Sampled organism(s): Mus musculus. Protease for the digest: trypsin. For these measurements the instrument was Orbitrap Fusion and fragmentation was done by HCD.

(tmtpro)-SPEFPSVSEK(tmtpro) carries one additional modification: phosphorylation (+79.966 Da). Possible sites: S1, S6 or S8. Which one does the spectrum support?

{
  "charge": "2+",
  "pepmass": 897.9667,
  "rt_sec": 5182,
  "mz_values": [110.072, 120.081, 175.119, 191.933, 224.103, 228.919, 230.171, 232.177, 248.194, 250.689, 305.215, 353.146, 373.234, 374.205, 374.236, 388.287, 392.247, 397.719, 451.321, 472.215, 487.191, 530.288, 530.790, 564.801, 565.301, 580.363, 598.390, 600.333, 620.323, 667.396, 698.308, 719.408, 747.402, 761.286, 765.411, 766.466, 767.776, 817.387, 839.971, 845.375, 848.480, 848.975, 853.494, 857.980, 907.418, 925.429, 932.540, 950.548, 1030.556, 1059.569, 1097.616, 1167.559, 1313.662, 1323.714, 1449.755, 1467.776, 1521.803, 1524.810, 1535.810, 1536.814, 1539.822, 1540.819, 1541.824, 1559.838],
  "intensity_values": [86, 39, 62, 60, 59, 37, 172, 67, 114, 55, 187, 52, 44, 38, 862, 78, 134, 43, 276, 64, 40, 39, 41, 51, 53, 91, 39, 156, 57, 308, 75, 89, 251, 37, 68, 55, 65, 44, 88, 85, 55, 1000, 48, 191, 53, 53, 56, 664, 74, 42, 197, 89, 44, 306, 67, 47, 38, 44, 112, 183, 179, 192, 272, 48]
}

It sits on S1: (tmtpro)-S(ph)PEFPSVSEK(tmtpro). Placement on S1 fits y6 at 950.548, y7 at 1097.616 and y9 at 1323.714; placement on S6 does not. S1 fits y3 at 667.396, y6 at 950.548 and y9 at 1323.714; the alternative, S8, fails to.

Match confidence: 0.99
Peak identities: Imm-F = 120.08; cleaved tag = 305.22; y1 = 451.32; b1 = 472.22; y2 = 580.36; b3-H3PO4 = 600.33; y3 = 667.40; b3 = 698.31; b4-H3PO4 = 747.40; y4 = 766.47; a4 = 817.39; b4 = 845.38; parent-H3PO4^2 = 848.98; y5 = 853.49; y6-H2O = 932.54; y6 = 950.55; b7-H3PO4 = 1030.56; y7 = 1097.62; y9 = 1323.71